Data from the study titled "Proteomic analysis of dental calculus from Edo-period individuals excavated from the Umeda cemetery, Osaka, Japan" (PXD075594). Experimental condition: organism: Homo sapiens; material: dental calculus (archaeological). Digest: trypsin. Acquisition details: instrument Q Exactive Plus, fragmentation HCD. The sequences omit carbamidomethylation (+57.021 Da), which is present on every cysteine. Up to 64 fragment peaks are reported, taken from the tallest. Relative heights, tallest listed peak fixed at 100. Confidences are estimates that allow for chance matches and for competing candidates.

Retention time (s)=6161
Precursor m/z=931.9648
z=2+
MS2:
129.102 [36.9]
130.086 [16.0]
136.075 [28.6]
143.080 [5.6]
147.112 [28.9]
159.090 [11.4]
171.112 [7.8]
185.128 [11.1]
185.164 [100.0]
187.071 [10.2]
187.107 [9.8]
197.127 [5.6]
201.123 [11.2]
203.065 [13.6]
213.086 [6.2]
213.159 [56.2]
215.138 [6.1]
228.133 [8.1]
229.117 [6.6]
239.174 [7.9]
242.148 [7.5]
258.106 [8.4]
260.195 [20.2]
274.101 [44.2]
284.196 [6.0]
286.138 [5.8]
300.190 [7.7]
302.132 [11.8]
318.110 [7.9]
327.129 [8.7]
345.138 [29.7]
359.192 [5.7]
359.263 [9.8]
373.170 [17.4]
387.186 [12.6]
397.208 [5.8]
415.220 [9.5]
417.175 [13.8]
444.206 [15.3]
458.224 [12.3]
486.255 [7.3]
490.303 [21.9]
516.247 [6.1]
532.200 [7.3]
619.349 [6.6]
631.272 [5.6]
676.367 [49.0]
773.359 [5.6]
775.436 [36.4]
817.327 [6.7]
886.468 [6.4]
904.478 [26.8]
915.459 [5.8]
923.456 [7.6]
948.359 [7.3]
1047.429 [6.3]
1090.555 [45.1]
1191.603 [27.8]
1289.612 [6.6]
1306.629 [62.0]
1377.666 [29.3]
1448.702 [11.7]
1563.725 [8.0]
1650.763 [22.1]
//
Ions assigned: [(147.112, "y(1)"), (260.195, "y(2)"), (359.263, "y(3)"), (490.303, "y(4)"), (619.349, "y(5)"), (676.367, "y(6)"), (775.436, "y(7)"), (904.478, "y(8)"), (1090.555, "y(9)"), (1191.603, "y(10)"), (1306.629, "y(11)"), (1377.666, "y(12)"), (1448.702, "y(13)"), (1563.725, "y(14)"), (1650.763, "y(15)"), (213.159, "b(2)"), (300.190, "b(3)"), (415.220, "b(4)"), (486.255, "b(5)"), (773.359, "b(8)"), (129.102, "y(1)-H2O"), (130.086, "y(1)-NH3"), (886.468, "y(8)-H2O"), (1289.612, "y(11)-NH3"), (397.208, "b(4)-H2O"), (185.164, "a(2)"), (143.080, "int(AA)"), (187.071, "int(N(deam)A)"), (187.107, "int(VS)"), (201.123, "int(EV-CO)"), (203.065, "int(SN(deam))"), (229.117, "int(EV)"), (258.106, "int(N(deam)AA)"), (274.101, "int(SN(deam)A)"), (286.138, "int(EVG)"), (302.132, "int(VSN(deam))"), (318.110, "int(GEM)"), (345.138, "int(SN(deam)AA)"), (373.170, "int(VSN(deam)A)"), (417.175, "int(TWE)"), (516.247, "int(TWEV)"), (532.200, "int(DTWE)"), (159.090, "Imm-W")]
Suggested sequence: IVSN(deam)AADTWEVGEMVIK [0.99]
Calculated mass: 1861.9132 Da
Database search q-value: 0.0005
Order not shown by the fragments: I1-V2